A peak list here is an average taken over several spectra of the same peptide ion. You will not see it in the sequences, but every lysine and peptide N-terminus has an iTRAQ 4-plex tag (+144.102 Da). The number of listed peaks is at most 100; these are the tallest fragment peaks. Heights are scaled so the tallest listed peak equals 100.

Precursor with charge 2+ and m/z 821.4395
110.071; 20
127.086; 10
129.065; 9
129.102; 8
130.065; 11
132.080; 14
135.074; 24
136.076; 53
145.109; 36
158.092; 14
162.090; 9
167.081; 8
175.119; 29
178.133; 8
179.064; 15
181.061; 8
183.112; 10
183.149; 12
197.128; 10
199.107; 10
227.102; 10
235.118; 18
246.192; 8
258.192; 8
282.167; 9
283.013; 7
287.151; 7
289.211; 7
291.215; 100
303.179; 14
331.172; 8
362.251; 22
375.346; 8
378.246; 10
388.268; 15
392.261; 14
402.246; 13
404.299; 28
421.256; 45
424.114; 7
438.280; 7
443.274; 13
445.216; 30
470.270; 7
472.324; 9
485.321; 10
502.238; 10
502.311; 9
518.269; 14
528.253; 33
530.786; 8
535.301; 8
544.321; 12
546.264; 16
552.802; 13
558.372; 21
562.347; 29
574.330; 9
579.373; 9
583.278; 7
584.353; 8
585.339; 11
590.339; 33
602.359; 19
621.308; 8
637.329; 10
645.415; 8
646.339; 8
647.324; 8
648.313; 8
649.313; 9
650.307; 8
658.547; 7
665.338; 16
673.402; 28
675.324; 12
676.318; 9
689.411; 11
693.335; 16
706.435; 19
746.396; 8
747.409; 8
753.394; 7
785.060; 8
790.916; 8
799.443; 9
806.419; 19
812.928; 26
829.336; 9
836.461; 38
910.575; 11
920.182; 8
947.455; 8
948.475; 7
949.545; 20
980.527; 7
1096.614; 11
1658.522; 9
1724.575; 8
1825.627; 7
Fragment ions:
175.12	y1+ +R
602.36	y5+
673.40	y6+ +A
836.46	y7+ +Y
949.55	y8+ +L
1096.61	y9+ +F
331.17	b2+ +GE
445.22	b3+ +N
546.26	b4+ +T
693.34	b5+ +F
806.42	b6+ +L
158.09	y1-NH3+
584.35	y5-H2O+
585.34	y5-NH3+
590.34	y10-H2O++
528.25	b4-H2O+
675.32	b5-H2O+
303.18	a2+
518.27	a4+
665.34	a5+
812.93	prec-NH3++
136.08	Y immonium
145.11	whole tag
676.32	b5-H2O+ 13C
Top candidate: GENTFLYANLLSR (prob. 99%)
Modified residues: only the fixed ones
Formula: C71[13C]3H116N19[15N]O22
Calculated monoisotopic mass: 1640.8644 Da

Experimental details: Source organism: Plasmodium falciparum. Fragmented by HCD.